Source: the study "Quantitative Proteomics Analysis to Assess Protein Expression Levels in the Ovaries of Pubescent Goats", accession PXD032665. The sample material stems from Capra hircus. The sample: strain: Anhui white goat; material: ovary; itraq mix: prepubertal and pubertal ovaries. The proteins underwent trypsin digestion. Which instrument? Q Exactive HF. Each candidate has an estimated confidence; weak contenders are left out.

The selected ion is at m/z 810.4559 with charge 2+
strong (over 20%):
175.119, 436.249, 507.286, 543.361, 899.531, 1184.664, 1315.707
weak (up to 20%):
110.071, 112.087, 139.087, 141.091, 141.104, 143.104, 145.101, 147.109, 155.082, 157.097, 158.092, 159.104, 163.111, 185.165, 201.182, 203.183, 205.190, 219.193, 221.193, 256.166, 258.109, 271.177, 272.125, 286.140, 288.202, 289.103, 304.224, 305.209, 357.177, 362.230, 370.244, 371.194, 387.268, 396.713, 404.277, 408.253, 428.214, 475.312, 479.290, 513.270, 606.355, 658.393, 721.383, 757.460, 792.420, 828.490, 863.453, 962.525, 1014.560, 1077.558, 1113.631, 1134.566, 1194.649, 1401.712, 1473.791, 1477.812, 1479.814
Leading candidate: (+304.21)-MAVDAAVDGVVIR (near certain)
Modifications: an iTRAQ 8-plex tag on the N-terminus | Theoretical neutral mass: 1618.9019 Da | Precursor mass error: -2.9 ppm | Matched intensity: 67% | Bond coverage: 12 of 12 | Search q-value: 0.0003 | Source protein: Inter-alpha-trypsin inhibitor heavy chain H1 (A0A8C2SJM5) | Residues: 41-53 | Species: Capra hircus | Order not fixed by the main ion series: none
Fragment matches: y5 at 543.36, y9 at 899.53, y1 at 175.12, b1 at 436.25, y12 at 1184.66, b2 at 507.29, y10 at 1014.56, b4 at 721.38, y11 at 1113.63, y2 at 288.20, y2-17 at 271.18, b6 at 863.45, a1 at 408.25, b5 at 792.42, b9 at 1134.57, y8 at 828.49, y6 at 658.39, b3 at 606.36, int GVV at 256.17, int AVDA at 357.18, y3-17 at 370.24, a2 at 479.29, y7 at 757.46, y1-17 at 158.09, int VDG at 272.13, int VDGV at 371.19, y3 at 387.27, int AVD at 286.14, b8 at 1077.56, int GV at 157.10, int DAA at 258.11, imm R-17 at 112.09, b7 at 962.53